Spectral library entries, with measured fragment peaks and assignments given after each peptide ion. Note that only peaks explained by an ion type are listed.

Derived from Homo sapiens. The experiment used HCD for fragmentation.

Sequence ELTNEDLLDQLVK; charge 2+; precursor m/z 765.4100
102.055 32 a1
129.102 41 y1-18
130.087 28 y1-17
147.113 64 y1
198.088 10 int(TN-18)
215.139 100 a2
216.098 31 int(TN)
225.124 23 b2-18
226.082 17 int(NE-18)
227.067 7 int(ED-18)
243.134 46 b2
244.093 35 int(NE)
245.077 22 int(ED)
246.181 28 y2
326.171 28 b3-18
345.140 10 int(TNE)
357.177 22 int(LDQ)
359.266 17 y3
487.325 21 y4
569.258 9 b5-18
602.352 45 y5
715.434 55 y6
828.517 35 y7
943.545 67 y8
1072.583 29 y9
1186.625 38 y10
1287.684 36 y11
Confidence: 0.99

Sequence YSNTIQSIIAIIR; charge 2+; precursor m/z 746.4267
136.075 18 imm Y
175.119 11 y1
198.087 6 int(NT-18)
199.180 12 int(II-28)
216.097 18 int(NT)
223.106 5 a2
227.175 11 int(II)
251.102 6 b2
285.119 8 int(SNT-18)
288.202 10 y2
303.129 4 int(SNT)
311.171 6 int(NTI-18)
329.181 11 int(NTI)
365.144 4 b3
401.286 5 y3
448.181 18 b4-18
466.192 12 b4
472.324 14 y4
561.266 7 b5-18
585.406 22 y5
698.490 11 y6
785.521 41 y7
895.570 6 y8-18
896.559 10 y8-17
913.580 100 y8
1026.664 32 y9
1127.712 13 y10
1241.759 7 y11
Confidence: 0.99